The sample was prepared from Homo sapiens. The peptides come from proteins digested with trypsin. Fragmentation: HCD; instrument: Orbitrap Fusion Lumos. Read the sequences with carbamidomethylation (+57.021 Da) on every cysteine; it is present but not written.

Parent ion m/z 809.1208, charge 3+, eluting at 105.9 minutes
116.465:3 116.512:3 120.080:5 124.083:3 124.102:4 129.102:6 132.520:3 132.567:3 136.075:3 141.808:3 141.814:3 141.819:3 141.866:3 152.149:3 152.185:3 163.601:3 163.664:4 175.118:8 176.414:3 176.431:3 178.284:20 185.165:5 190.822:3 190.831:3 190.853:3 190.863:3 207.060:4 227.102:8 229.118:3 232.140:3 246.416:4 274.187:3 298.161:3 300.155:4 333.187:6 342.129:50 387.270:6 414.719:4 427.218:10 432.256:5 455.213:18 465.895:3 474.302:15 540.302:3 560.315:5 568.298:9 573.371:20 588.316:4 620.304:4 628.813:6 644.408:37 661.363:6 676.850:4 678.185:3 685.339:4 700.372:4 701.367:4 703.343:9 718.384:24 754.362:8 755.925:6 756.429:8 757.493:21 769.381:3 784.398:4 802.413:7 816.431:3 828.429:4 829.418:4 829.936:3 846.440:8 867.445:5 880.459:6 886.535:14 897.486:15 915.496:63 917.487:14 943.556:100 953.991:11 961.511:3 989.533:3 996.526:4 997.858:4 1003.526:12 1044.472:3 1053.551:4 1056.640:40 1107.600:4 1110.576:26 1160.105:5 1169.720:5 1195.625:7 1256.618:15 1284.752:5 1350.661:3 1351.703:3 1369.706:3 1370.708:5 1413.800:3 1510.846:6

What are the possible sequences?
VLDKNMTIPEDILGEIAVSIVR, probability 0.99

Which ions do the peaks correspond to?
175.118 is y1, 274.187 is y2, 387.270 is y3, 474.302 is y4, 573.371 is y5, 644.408 is y6, 757.493 is y7, 886.535 is y8, 943.556 is y9, 1056.640 is y10, 1169.720 is y11, 1284.752 is y12, 1413.800 is y13, 1510.846 is y14, 755.925 is y14^2+, 701.367 is b6, 802.413 is b7, 915.496 is b8, 1256.618 is b11, 628.813 is b11^2+, 1369.706 is b12, 784.398 is b7-H2O, 897.486 is b8-H2O, 620.304 is b11-NH3^2+, 1351.703 is b12-H2O, 185.165 is a2, 227.102 is int(PE), 229.118 is int(LD), 300.155 is int(LGE), 342.129 is int(PED), 455.213 is int(IPED), 568.298 is int(PEDIL), 756.429 is y14^2+ 13C

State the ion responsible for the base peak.
m/z 943.556 is y9: the last 9 residues (GEIAVSIVR), charge 1+.

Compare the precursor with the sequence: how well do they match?
The error is +4.4 ppm relative to the theoretical m/z of 809.1172.

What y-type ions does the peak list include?
y1, y2, y3, y4, y5, y6, y7, y8, y9, y10, y11, y12, y13 and y14.